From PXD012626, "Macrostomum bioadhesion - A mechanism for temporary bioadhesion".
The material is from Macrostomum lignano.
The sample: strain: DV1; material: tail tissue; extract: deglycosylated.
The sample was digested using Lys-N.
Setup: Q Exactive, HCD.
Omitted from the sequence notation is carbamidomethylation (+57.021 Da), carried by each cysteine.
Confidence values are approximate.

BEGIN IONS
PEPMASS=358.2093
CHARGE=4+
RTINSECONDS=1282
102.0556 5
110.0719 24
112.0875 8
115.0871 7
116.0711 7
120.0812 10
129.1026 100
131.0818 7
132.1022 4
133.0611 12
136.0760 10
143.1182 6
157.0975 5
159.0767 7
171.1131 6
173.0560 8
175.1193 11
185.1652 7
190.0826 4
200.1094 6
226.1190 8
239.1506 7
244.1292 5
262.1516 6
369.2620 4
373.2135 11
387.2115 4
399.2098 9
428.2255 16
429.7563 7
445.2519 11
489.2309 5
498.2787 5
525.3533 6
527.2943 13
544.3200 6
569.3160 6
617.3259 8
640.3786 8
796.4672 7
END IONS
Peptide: KSASDKGVLVRVGN (confidence 99%)
Modified residues: none | Calculated monoisotopic mass: 1428.8049 Da | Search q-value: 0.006 | Observed mass: 1428.808 Da | Order taken from the database: K1-D5, G7-V8, R11-V12
Matched peaks: 133.0611 -> y1 +N; 190.0826 -> y2 +G; 445.2519 -> y4 +RV; 544.3200 -> y5 +V; 489.2309 -> b5; 617.3259 -> b6 +K; 387.2115 -> b8^2+ +GV; 173.0560 -> y2-NH3; 428.2255 -> y4-NH3; 527.2943 -> y5-NH3; 640.3786 -> y6-NH3; 796.4672 -> y8-NH3; 369.2620 -> internal LVR; 112.0875 -> imm R-NH3